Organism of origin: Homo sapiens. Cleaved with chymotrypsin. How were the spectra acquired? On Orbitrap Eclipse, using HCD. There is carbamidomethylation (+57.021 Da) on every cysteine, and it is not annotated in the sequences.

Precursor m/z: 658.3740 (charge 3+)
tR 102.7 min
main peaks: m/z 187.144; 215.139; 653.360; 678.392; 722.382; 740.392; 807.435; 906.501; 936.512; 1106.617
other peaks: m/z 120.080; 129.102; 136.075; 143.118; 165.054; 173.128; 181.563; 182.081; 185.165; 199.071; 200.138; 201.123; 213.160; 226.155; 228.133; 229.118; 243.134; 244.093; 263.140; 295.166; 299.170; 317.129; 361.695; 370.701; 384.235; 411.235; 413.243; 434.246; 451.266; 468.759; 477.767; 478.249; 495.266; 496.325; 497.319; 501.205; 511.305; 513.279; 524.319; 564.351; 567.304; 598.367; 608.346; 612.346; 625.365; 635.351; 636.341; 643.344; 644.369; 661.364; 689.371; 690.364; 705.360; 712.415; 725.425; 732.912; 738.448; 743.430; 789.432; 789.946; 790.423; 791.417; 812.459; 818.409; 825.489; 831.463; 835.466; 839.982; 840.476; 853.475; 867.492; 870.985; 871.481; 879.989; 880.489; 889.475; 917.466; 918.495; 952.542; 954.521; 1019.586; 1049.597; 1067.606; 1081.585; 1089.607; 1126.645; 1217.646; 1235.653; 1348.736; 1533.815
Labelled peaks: 182.081 [y1 +Y] | 295.166 [y2 +I] | 451.266 [y3 +R] | 564.351 [y4 +I] | 678.392 [y5 +N] | 807.435 [y6 +E] | 906.501 [y7 +V] | 1019.586 [y8 +I] | 1106.617 [y9 +S] | 1235.653 [y10 +E] | 1348.736 [y11 +L] | 1533.815 [y13 +GQ] | 831.463 [y14^2+ +K] | 879.989 [y15^2+ +P] | 215.139 [b2 +TL] | 625.365 [b6] | 738.448 [b7 +L] | 867.492 [b8 +E] | 434.246 [b8^2+] | 954.521 [b9 +S] | 477.767 [b9^2+] | 1067.606 [b10 +I] | 839.982 [b15^2+] | 661.364 [y5-NH3] | 889.475 [y7-NH3] | 1217.646 [y10-H2O] | 870.985 [y15-H2O^2+] | 871.481 [y15-NH3^2+] | 936.512 [b9-H2O] | 468.759 [b9-H2O^2+] | 1049.597 [b10-H2O] | 187.144 [a2] | 173.128 [int(SI-CO)] | 185.165 [int(IV-CO)] | 200.138 [int(NI-CO)] | 201.123 [int(SI)] | 213.160 [int(IV)] | 226.155 [int(PK)] | 228.133 [int(NI)] | 229.118 [int(VE)] | 243.134 [int(LE)] | 244.093 [int(EN)] | 299.170 [int(GQL)] | 384.235 [int(NIR)] | 411.235 [int(PKGQ)] | 497.319 [int(NIRI)] | 513.279 [int(ENIR)] | 524.319 [int(PKGQL)] | 653.360 [int(PKGQLE)] | 136.075 [immonium Y] | 840.476 [b15^2+ iso1] | 880.489 [y15^2+ iso1]
Top candidate: TLPKGQLESIVENIRIY
Assignment confidence: confident
Could also be: none close
Formula: C89H149N23O27; Theoretical neutral mass: 1972.0993 Da; Precursor error: +0.4 ppm; Share of listed intensity explained: 75%; Protein match: ATP-dependent 6-phosphofructokinase, liver type (PFKL, P17858); Species: Homo sapiens; Neutral mass: 1972.100 Da; Cleavage: one end was not made by the enzyme